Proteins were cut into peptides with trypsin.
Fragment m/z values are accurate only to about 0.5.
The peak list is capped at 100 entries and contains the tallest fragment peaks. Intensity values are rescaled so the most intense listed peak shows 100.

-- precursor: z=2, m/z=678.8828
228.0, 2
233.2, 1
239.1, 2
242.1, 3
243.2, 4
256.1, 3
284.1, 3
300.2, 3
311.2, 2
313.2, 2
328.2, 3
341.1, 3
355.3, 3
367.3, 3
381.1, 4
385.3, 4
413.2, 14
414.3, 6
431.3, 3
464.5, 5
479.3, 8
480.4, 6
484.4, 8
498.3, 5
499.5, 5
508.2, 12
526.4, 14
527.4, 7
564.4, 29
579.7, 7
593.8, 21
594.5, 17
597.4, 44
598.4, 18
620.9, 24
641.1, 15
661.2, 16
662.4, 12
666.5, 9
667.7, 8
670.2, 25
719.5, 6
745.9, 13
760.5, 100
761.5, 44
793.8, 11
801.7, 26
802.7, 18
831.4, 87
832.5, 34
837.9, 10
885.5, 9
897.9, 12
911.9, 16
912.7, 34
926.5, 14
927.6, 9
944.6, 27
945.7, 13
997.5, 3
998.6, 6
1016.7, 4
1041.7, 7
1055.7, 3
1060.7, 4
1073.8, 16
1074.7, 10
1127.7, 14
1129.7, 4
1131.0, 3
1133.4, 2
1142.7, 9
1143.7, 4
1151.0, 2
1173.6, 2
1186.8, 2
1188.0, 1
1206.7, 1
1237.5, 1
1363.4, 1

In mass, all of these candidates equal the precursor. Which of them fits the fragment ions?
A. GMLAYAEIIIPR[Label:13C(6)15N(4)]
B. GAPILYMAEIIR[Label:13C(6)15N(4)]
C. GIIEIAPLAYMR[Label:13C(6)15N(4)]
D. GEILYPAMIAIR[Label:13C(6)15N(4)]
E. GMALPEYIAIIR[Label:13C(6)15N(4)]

Result: C, GIIEIAPLAYMR[Label:13C(6)15N(4)]. The b and y ions that match come to 3 for A, 0 for B, 13 for C, 3 for D and 0 for E.

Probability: 99%
Annotated peaks: {"b3": 284.1, "a4": 385.3, "b4": 413.2, "y3": 479.3, "a5": 498.3, "b5": 526.4, "y10 2+": 593.8, "b6": 597.4, "b6 M+1": 598.4, "parent-H2O 2+": 670.2, "y6": 760.5, "y6 M+1": 761.5, "y7": 831.4, "y7 M+1": 832.5, "y8-H2O": 926.5, "y8": 944.6, "y8 M+1": 945.7, "b10": 1041.7, "y9-H2O": 1055.7, "y9": 1073.8, "y9 M+1": 1074.7}